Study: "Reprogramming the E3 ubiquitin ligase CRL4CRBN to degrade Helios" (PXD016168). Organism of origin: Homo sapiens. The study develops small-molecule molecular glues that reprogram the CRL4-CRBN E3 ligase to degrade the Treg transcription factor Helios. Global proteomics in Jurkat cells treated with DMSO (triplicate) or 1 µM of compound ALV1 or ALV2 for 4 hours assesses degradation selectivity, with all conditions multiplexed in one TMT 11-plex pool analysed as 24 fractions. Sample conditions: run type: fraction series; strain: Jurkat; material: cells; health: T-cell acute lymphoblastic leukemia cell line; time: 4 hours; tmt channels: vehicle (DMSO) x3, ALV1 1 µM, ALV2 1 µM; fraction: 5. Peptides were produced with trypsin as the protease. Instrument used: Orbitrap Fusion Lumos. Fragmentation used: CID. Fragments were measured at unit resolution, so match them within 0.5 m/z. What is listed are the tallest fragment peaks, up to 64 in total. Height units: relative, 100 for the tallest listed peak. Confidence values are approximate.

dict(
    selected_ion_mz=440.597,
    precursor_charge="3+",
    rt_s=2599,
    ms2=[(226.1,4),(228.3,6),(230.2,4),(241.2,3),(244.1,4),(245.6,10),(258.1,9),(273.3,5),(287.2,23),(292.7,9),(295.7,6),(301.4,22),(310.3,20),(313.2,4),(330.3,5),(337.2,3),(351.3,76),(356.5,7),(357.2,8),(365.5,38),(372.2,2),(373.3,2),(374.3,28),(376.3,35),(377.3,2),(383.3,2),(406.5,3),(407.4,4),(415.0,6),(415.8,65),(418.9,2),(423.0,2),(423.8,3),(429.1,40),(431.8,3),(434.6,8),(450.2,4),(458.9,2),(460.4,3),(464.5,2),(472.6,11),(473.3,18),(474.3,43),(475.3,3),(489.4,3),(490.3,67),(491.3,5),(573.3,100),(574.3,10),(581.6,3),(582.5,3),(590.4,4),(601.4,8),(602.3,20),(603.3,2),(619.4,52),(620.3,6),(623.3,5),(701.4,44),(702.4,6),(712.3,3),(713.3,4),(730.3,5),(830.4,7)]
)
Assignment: [+229.1629]-MIVQENK[+229.1629]
How sure: very strong, 99%
Other contenders: -
Elemental formula: C52[13C]8H104N12[15N]2O16S; Theoretical neutral mass: 1318.7685 Da; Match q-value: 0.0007; Source protein: Armadillo repeat-containing protein 6 (ARMC6, Q6NXE6); Location: 268-274; Organism: Homo sapiens; Order taken from the database: M1-I2
Fragment annotation: 376.3: y1 +K[+229.1629]; 490.3: y2 +N; 245.6: y2^2; 619.4: y3 +E; 310.3: y3^2; 374.3: y4^2 +Q; 423.8: y5^2 +V; 474.3: b2 +[+229.1629]-MI; 573.3: b3 +V; 287.2: b3^2; 701.4: b4 +Q; 351.3: b4^2; 830.4: b5 +E; 415.8: b5^2; 472.6: b6^2 +N; 601.4: y3-H2O; 602.3: y3-NH3; 434.6: prec-H2O^3; 377.3: y1 13C; 475.3: b2 13C; 491.3: y2 13C; 574.3: b3 13C; 603.3: y3-NH3 13C; 620.3: y3 13C; 702.4: b4 13C